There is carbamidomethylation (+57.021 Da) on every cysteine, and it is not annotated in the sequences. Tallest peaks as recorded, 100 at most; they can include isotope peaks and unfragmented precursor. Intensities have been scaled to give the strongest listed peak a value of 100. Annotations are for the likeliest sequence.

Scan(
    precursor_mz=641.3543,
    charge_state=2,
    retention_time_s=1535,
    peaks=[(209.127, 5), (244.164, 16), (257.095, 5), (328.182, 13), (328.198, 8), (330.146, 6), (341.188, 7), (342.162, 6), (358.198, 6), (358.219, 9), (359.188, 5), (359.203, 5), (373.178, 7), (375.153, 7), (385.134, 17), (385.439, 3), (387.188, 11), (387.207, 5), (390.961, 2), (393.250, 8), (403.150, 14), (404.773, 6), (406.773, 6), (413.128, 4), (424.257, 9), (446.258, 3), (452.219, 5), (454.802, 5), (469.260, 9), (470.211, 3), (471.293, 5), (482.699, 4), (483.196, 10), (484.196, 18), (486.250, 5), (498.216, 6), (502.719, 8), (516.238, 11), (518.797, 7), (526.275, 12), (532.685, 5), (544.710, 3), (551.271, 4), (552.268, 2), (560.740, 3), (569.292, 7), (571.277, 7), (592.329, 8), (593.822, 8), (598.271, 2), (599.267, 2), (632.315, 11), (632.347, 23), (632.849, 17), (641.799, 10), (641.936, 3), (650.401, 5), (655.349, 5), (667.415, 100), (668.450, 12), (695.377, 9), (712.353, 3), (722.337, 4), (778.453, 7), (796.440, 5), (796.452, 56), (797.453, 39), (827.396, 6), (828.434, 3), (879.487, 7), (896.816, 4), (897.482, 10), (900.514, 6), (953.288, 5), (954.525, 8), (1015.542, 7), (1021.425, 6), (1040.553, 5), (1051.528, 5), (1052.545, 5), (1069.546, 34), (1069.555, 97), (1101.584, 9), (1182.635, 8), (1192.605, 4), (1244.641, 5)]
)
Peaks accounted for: y2 = 244.164, y4 = 471.293, y6 = 667.415, y7 = 796.452, y9 = 954.525, y10 = 1069.555, y11 = 1182.635, b3 = 328.182, b5 = 486.250, b7 = 712.353, y3-NH3 = 341.188, y7-H2O = 778.453, y8-H2O = 879.487, y9-NH3++ = 469.260, y10-H2O = 1051.528, y10-NH3 = 1052.545, y10-H2O++ = 526.275, p-H2O++ = 632.347, int(IDGT) = 387.188, int(PVIN) = 424.257, p-H2O++ M+1 = 632.849, y7 M+1 = 797.453
Sequence: VIDGTEPVINPK
Certainty: almost certain
Modified residues: none
Cleavages seen: 8 of 11
Protein's organism: Caulobacter vibrioides

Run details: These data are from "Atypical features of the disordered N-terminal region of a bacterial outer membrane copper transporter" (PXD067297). Organism of origin: Caulobacter vibrioides NA1000. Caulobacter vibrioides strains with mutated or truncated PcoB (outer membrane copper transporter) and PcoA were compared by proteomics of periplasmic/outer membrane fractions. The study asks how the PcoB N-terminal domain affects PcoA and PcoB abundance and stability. Experimental condition: strain: NA1000; medium: PYE. Digestion of the proteins employed trypsin. These spectra were measured on timsTOF Pro.